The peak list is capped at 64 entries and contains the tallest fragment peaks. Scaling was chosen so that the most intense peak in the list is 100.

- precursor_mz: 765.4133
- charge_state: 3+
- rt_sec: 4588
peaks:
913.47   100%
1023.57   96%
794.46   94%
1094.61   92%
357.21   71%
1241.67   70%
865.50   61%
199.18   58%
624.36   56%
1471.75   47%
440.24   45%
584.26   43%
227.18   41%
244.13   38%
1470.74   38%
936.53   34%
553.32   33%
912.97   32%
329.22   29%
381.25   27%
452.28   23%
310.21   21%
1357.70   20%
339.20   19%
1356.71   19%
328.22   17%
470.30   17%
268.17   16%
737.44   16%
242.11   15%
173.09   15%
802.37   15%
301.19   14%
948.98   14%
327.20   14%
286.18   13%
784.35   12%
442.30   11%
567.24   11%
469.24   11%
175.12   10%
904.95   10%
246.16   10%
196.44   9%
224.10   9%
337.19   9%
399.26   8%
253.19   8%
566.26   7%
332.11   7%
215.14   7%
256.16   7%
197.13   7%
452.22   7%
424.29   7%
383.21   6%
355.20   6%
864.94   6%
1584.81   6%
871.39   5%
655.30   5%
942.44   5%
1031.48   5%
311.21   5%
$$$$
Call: ILTAAPGSINDFASAAGLALGHAR (confidence 99%)
PTMs: none
Molecular formula: C101H164N30O31
Cleavages seen: 19 of 23
Protein match: Aldose 1-epimerase (SMACR_05694, A0A8S8ZW59)
Protein's organism: Sordaria macrospora
Neutral mass: 2293.218 Da
Residues whose order the peaks leave open: P6-I9
Peak labels: 175.12 y1 | 246.16 y2 | 383.21 y3 | 440.24 y4 | 553.32 y5 | 624.36 y6 | 737.44 y7 | 794.46 y8 | 865.50 y9 | 936.53 y10 | 1023.57 y11 | 1094.61 y12 | 1241.67 y13 | 1356.71 y14 | 1470.74 y15 | 912.97 y19(2+) | 227.18 b2 | 328.22 b3 | 399.26 b4 | 470.30 b5 | 310.21 b3-18 | 381.25 b4-18 | 452.28 b5-18 | 199.18 a2 | 442.30 a5 | 197.13 internal LT-18 | 215.14 internal LT | 224.10 internal PGS-18 | 242.11 internal PGS | 244.13 internal TAA | 268.17 internal LTA-18 | 286.18 internal LTA | 355.20 internal PGSI | 357.21 internal LTAA | 469.24 internal PGSIN | 584.26 internal PGSIND | 1357.70 y14+i | 1471.75 y15+i

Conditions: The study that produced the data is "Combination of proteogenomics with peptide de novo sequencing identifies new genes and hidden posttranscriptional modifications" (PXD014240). Sample organism: Sordaria macrospora. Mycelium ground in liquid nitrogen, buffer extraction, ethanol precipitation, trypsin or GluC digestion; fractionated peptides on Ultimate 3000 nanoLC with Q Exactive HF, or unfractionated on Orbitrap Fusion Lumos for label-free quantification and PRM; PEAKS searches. Sample details: strain: R19027 (wild type); genotype: wild type; genome: PRJNA391581; material: mycelium; time: 7 days; medium: BMM liquid medium; method: trypsin digestion, pH 8. The protease here was trypsin.